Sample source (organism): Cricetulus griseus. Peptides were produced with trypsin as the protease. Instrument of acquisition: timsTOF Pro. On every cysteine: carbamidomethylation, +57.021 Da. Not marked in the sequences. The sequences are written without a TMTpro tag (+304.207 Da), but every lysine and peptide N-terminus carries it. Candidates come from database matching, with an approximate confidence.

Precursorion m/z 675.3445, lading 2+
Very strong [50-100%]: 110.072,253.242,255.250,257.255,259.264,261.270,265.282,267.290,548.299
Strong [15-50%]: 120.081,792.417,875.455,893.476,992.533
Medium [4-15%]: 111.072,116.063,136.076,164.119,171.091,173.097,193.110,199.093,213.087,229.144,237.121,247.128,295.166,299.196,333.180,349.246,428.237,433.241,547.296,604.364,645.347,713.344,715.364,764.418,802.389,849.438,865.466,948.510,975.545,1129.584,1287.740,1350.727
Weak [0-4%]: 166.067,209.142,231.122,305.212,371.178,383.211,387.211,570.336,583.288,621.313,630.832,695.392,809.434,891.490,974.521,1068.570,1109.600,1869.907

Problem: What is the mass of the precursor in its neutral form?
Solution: 1348.674 Da, found by subtracting 1.00728 from the m/z and multiplying the difference by 2.

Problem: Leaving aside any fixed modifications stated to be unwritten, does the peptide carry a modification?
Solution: No.

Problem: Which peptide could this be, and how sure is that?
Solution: QDPFTVHMA
Assignment confidence: near certain

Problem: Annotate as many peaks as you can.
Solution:
y7	802.389
b2 +QD	548.299
b3 +P	645.347
b4 +F	792.417
b5 +T	893.476
b6 +V	992.533
b7 +H	1129.584
b8++ +M	630.832
b5-H2O	875.455
b6-H2O	974.521
a4	764.418
a5	865.466
internal PFTVHM	713.344
imm H	110.072
imm F	120.081
intact tag	305.212

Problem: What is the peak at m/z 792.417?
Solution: The peak at m/z 792.417 is assigned to b4, which represents the first 4 residues (QDPF), charge 1+.

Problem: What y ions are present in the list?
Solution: y7.

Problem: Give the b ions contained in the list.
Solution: b2, b3, b4, b5, b6, b7 and b8.